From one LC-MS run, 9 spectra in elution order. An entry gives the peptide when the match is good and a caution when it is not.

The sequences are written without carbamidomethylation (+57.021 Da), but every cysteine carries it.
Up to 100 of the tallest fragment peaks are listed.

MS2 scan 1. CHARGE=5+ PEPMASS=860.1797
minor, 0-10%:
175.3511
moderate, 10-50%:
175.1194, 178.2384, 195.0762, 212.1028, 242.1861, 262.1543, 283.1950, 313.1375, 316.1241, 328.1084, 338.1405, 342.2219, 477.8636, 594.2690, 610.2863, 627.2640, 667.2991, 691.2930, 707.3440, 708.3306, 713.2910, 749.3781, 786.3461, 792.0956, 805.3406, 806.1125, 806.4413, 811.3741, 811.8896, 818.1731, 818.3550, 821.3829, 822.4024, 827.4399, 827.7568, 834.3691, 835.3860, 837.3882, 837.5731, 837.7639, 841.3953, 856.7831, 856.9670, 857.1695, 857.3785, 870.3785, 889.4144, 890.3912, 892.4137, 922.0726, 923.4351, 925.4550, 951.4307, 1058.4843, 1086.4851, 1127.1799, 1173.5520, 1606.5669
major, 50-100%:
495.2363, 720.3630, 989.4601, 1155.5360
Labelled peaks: y1+ at 175.1194, y2+ at 262.1543, y7+ at 720.3630, y8+ at 835.3860, y9+ at 892.4137, y10+ at 989.4601, y10++ at 495.2363, y12+ at 1173.5520, b2+ at 212.1028, b8+ at 821.3829, y8-NH3+ at 818.3550, y11-H2O+ at 1058.4843, y12-H2O+ at 1155.5360, y18-NH3++ at 925.4550, b2-NH3+ at 195.0762, b4-H2O+ at 338.1405, precursor-NH3^5 at 856.7831, int(IK) at 242.1861
Peptide call: NPGSTNHIPFHEDS(ph)PCGSQNSSEHSVIKPSPGDSSGNLSR (0.25) / NPGSTNHIPFHEDSPCGSQNSSEHSVIKPS(ph)PGDSSGNLSR (0.15) / something else (0.60)

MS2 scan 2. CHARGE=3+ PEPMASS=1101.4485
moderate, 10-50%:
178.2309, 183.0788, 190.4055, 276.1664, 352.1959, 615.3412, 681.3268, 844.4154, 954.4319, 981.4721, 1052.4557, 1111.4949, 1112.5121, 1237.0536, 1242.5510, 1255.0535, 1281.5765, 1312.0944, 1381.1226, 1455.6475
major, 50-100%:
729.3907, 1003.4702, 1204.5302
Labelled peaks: y2+ at 276.1664, y5+ at 615.3412, y6+ at 729.3907, y7+ at 844.4154, y8+ at 981.4721, y10+ at 1242.5510, y17++ at 1052.4557, y17-H3PO4++ at 1003.4702, y19-H3PO4++ at 1111.4949, y21-H3PO4++ at 1204.5302, y22-H3PO4++ at 1255.0535
Peptide call: VDNS(ph)SLTGESEPQTRS(ph)PDCTHDNPLETR (0.45) / VDNSS(ph)LTGESEPQTRS(ph)PDCTHDNPLETR (0.30) / VDNS(ph)SLTGESEPQT(ph)RSPDCTHDNPLETR (0.05) / something else (0.20)

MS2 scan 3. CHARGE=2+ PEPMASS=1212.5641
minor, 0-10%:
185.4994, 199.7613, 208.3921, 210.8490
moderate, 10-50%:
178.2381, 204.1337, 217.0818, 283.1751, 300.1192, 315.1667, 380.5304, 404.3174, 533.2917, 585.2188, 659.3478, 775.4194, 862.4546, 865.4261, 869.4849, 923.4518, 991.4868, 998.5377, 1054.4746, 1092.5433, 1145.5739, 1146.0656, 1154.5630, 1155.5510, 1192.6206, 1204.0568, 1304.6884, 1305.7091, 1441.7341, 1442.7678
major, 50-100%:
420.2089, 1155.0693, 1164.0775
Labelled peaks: y2+ at 204.1337, y4+ at 420.2089, y5+ at 533.2917, y7+ at 775.4194, y9+ at 991.4868, y10+ at 1092.5433, y12+ at 1304.6884, y13+ at 1441.7341, y16++ at 862.4546, b2+ at 217.0818, y3-H2O+ at 315.1667, b3-H2O+ at 300.1192, precursor-NH3++ at 1204.0568, int(PGK) at 283.1751
Peptide call: ESTESS(ph)PGKHLVTSEELISEGK (0.50) / ESTES(ph)SPGKHLVTSEELISEGK (0.25) / EST(ph)ESSPGKHLVTSEELISEGK (0.10) / something else (0.15)

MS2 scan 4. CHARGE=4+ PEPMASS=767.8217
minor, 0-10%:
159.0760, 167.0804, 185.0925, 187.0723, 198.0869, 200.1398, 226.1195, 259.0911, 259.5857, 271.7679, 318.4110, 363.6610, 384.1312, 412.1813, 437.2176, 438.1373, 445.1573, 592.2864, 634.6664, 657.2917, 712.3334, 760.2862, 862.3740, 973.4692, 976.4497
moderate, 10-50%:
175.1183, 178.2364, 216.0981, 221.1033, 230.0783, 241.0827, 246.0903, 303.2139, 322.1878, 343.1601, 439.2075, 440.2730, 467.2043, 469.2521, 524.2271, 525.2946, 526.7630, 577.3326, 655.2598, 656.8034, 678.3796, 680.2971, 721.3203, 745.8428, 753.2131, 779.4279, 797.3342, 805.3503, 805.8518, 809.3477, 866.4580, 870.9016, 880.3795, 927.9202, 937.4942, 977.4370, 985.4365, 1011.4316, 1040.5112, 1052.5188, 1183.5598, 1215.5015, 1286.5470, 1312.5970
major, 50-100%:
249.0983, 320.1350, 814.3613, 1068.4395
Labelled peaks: y1+ at 175.1183, y2+ at 303.2139, y3+ at 440.2730, y4+ at 577.3326, y5+ at 678.3796, y6+ at 779.4279, y7+ at 866.4580, y8+ at 937.4942, y8++ at 469.2521, y9+ at 1052.5188, y9++ at 526.7630, y10+ at 1183.5598, y10++ at 592.2864, y11+ at 1312.5970, y11++ at 656.8034, y12++ at 721.3203, y13+++ at 524.2271, y14++ at 814.3613, y15++ at 870.9016, y16++ at 927.9202, y17++ at 985.4365, y17+++ at 657.2917, b2+ at 246.0903, y14-H2O++ at 805.3503, y14-NH3++ at 805.8518, b6-H2O+ at 753.2131, int(AS) at 159.0760, int(GE) at 187.0723, int(SQ-H2O) at 198.0869, int(SQ) at 216.0981, int(DN) at 230.0783, int(EE-H2O) at 241.0827, int(EE) at 259.0911, int(IDN) at 343.1601, int(GEEE) at 445.1573
Peptide call: MNCS(ph)PTSQIDNIGEEEMDASTTHHKR (0.80) / MNCSPTS(ph)QIDNIGEEEMDASTTHHKR (0.10) / MNCSPT(ph)SQIDNIGEEEMDASTTHHKR (0.05)

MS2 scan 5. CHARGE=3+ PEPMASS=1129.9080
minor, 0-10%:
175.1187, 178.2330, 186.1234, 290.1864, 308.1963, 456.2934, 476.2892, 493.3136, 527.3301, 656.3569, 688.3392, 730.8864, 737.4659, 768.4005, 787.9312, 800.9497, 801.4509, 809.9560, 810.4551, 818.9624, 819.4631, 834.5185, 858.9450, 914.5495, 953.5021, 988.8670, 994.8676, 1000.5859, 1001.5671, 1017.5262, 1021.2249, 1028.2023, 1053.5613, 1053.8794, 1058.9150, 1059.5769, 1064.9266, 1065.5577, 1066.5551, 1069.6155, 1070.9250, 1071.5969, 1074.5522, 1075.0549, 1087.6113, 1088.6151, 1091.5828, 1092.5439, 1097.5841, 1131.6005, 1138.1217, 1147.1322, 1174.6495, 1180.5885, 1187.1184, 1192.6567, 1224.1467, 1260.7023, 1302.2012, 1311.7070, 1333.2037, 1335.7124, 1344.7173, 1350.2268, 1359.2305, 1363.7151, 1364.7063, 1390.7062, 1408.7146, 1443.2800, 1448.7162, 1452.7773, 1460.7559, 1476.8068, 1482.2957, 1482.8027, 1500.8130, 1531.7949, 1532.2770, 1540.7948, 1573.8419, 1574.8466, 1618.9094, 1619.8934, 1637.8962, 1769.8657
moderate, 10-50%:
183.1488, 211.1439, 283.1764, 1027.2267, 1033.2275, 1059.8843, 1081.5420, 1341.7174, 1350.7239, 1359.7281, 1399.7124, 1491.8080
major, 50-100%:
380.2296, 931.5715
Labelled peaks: y1+ at 175.1187, y4+ at 456.2934, y5+ at 527.3301, y7+ at 737.4659, y8+ at 834.5185, y9+ at 931.5715, y16++ at 858.9450, b2+ at 211.1439, b3+ at 308.1963, b5+ at 493.3136, b13+ at 1260.7023, y9-NH3+ at 914.5495, y10-H3PO4+ at 1000.5859, y10-NH3+ at 1081.5420, y12-H3PO4+ at 1174.6495, y13-H3PO4+ at 1311.7070, y13-H3PO4++ at 656.3569, y16-H3PO4+ at 1618.9094, y16-H3PO4++ at 809.9560, b3-H2O+ at 290.1864, b5-NH3+ at 476.2892, b16-H3PO4+ at 1573.8419, a2+ at 183.1488, int(PGK) at 283.1764, int(PPGK) at 380.2296, y16-H3PO4++ isotope at 810.4551, b16-H3PO4+ isotope at 1574.8466
Peptide call: LPPGKPGVGDVSRPFS(ph)PPIHSSS(ph)PPPIAPLAR (0.60) / LPPGKPGVGDVSRPFS(ph)PPIHS(ph)SSPPPIAPLAR (0.15) / LPPGKPGVGDVSRPFS(ph)PPIHSS(ph)SPPPIAPLAR (0.10) / something else (0.15)

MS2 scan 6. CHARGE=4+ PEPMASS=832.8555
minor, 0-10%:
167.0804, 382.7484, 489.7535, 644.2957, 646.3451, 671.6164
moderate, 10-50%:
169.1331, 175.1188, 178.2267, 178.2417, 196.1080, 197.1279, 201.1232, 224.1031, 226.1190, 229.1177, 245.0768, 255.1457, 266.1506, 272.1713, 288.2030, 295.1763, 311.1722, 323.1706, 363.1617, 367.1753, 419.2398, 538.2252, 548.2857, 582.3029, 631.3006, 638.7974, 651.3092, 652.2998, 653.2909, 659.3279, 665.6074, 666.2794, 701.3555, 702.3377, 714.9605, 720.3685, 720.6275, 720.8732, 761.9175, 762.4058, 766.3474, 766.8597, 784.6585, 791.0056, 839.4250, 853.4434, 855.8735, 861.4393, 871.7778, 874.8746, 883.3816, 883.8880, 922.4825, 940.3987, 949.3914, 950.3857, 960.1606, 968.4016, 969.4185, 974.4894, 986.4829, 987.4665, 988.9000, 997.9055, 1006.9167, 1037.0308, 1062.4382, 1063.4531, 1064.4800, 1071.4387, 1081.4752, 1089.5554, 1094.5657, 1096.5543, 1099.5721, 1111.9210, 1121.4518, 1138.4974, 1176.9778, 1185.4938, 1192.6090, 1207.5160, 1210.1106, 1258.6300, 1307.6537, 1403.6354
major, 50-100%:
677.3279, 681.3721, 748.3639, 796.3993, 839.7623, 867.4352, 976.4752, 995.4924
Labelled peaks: y1+ at 175.1188, y2+ at 288.2030, y4+ at 548.2857, y5+ at 677.3279, y6+ at 748.3639, y8+ at 976.4752, y9+ at 1089.5554, b17-H3PO4++ at 883.8880, b19-H3PO4++ at 1006.9167, b20-H3PO4++ at 1071.4387, b20-NH3++ at 1111.9210, b22-H3PO4++ at 1185.4938
Peptide call: EAGHGS(ph)DKEDISRDTEGMDEIDLAEMELR (0.80) / EAGHGSDKEDIS(ph)RDTEGMDEIDLAEMELR (0.05) / something else (0.15)

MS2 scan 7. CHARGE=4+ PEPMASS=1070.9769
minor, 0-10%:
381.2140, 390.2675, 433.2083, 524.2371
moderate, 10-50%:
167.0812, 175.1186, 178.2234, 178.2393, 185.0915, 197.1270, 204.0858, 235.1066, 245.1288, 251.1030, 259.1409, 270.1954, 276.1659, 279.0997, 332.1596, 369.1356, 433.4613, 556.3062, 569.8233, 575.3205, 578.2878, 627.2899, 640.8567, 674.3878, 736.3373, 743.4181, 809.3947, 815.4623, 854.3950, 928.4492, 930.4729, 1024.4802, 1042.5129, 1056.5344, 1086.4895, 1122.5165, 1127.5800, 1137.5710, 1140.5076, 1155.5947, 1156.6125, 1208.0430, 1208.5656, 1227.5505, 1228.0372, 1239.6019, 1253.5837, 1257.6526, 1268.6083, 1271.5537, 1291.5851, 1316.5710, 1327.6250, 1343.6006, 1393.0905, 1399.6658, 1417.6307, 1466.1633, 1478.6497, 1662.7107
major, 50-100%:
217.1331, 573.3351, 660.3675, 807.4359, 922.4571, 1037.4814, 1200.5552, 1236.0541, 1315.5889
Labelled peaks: y1+ at 175.1186, y2+ at 276.1659, y5+ at 573.3351, y6+ at 660.3675, y7+ at 807.4359, y8+ at 922.4571, y9+ at 1037.4814, y10+ at 1200.5552, y11+ at 1315.5889, y12+ at 1478.6497, y14+ at 1662.7107, y21++ at 1228.0372, b6+ at 674.3878, b10+ at 1140.5076, b11+ at 1253.5837, b11++ at 627.2899, y2-NH3+ at 259.1409, y5-NH3+ at 556.3062, y23-H3PO4++ at 1236.0541, y25-H3PO4++ at 1343.6006, b7-H3PO4+ at 743.4181, b10-H3PO4+ at 1042.5129, b11-H3PO4+ at 1155.5947, b26-H2O++ at 1393.0905, int(PS-H2O) at 167.0812, int(PS) at 185.0915, int(PF-CO) at 217.1331, int(FS) at 235.1066, int(PF) at 245.1288, int(SY) at 251.1030, int(YD) at 279.0997, int(PFS) at 332.1596
Peptide call: VKEFGIS(ph)PSDIPFSQGGGSRPDLS(ph)PSYDYDDFSPSITR (0.60) / VKEFGISPS(ph)DIPFSQGGGSRPDLS(ph)PSYDYDDFSPSITR (0.15) / VKEFGIS(ph)PSDIPFSQGGGS(ph)RPDLSPSYDYDDFSPSITR (0.10) / something else (0.15)

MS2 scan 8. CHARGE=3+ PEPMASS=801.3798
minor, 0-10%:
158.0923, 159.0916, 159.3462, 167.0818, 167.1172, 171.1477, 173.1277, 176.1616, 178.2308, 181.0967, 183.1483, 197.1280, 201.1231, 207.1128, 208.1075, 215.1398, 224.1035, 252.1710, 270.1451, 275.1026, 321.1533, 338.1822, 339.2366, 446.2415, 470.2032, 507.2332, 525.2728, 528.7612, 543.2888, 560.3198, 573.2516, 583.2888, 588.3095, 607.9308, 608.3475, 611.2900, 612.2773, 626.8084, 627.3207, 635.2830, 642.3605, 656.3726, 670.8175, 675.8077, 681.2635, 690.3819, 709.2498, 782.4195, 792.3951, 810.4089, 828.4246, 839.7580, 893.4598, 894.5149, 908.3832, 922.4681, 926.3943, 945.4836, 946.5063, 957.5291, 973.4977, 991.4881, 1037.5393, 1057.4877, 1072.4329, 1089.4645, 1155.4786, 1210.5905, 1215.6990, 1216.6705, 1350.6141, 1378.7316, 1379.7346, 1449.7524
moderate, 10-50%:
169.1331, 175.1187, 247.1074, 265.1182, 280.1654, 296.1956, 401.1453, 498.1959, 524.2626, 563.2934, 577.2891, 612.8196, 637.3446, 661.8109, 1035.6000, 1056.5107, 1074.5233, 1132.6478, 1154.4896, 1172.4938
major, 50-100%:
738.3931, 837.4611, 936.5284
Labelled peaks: y1+ at 175.1187, y2+ at 338.1822, y3+ at 524.2626, y4+ at 637.3446, y5+ at 738.3931, y6+ at 837.4611, y7+ at 936.5284, y8+ at 1035.6000, y9+ at 1132.6478, b8+ at 926.3943, b9+ at 1089.4645, y1-NH3+ at 158.0923, y2-NH3+ at 321.1533, y3-NH3+ at 507.2332, y10-H3PO4++ at 608.3475, y15-H3PO4++ at 894.5149, b2-H2O+ at 275.1026, b8-H3PO4+ at 828.4246, b8-H2O+ at 908.3832, b9-H3PO4+ at 991.4881, b9-NH3+ at 1072.4329, b10-H3PO4+ at 1172.4938, b11-H3PO4++ at 635.2830, a2+ at 265.1182, int(PV-CO) at 169.1331, int(VT-CO) at 173.1277, int(PV) at 197.1280, int(VT) at 201.1231, int(TL) at 215.1398, int(PVV) at 296.1956, int(PLK) at 339.2366, imm W at 159.0916
Peptide call: EYGS(ph)PLKAYT(ph)PVVVTLWYR (0.99)

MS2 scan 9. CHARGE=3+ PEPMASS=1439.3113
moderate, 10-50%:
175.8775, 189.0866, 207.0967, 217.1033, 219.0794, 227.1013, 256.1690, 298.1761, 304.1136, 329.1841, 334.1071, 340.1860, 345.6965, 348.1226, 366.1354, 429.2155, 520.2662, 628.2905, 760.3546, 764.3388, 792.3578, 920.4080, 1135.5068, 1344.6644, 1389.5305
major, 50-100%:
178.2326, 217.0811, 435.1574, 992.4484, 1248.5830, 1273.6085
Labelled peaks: y2+ at 207.0967, b3+ at 298.1761, b4+ at 429.2155, b7+ at 792.3578, b8+ at 920.4080, b10+ at 1135.5068, b11+ at 1248.5830, y2-H2O+ at 189.0866, y3-H2O+ at 304.1136, y4-H2O+ at 435.1574, int(SMD) at 334.1071, int(PEL) at 340.1860, int(MSE) at 348.1226
Peptide call: SPLMSEFQSQISSNPELAAIFESIQKDSSS(ph)TNLESMDTS (0.10) / SPLMSEFQSQISSNPELAAIFESIQKDSS(ph)STNLESMDTS (0.10) / SPLMSEFQSQISSNPELAAIFESIQKDS(ph)SSTNLESMDTS (0.10) / SPLMSEFQSQISSNPELAAIFESIQKDSSSTNLES(ph)MDTS (0.05) / something else (0.65)

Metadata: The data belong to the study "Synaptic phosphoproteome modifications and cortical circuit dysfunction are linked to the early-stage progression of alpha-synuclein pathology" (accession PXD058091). Sample species: Mus musculus. The sample: strain: C57; material: sensorimotor cortex homogenate; treatment: alpha-synuclein preformed fibrils; time: 3 months post-injection; extract: phosphopeptide enrichment (PolyMAC). The protease here was trypsin. How were the spectra acquired? On Orbitrap Fusion Lumos, using HCD.